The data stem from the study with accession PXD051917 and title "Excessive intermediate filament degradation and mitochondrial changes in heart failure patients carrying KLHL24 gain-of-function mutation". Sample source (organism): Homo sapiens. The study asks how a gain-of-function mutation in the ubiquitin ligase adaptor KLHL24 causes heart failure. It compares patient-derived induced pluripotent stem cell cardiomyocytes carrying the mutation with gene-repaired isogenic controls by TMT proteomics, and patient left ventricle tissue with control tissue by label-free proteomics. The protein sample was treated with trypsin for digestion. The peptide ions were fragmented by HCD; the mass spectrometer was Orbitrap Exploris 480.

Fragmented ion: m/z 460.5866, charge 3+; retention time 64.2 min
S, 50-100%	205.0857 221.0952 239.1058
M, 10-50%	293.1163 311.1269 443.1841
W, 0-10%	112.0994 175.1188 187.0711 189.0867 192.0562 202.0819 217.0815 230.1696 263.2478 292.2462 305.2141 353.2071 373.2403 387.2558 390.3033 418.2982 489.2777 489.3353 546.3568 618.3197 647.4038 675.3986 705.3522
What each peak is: 175.1188 [y1+], 489.2777 [y4+], 618.3197 [y5+], 705.3522 [y6+], 418.2982 [b1+], 489.3353 [b2+], 546.3568 [b3+], 675.3986 [b4+], 390.3033 [a1+], 647.4038 [a4+], 305.2141 [cleaved tag]
Match: (tmtpro)-LAGESESNLR, 90%
PTMs: a TMTpro tag on the N-terminus
Elemental formula: C51[13C]7H99N15[15N]2O21
Calculated monoisotopic mass: 1378.7377 Da
Error: +0.2 ppm
Intensity explained: 11%
Backbone bonds with an ion: 7 of 9
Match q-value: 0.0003
Protein: Transitional endoplasmic reticulum ATPase (VCP, P55072)
Location: 278-287
Species: Homo sapiens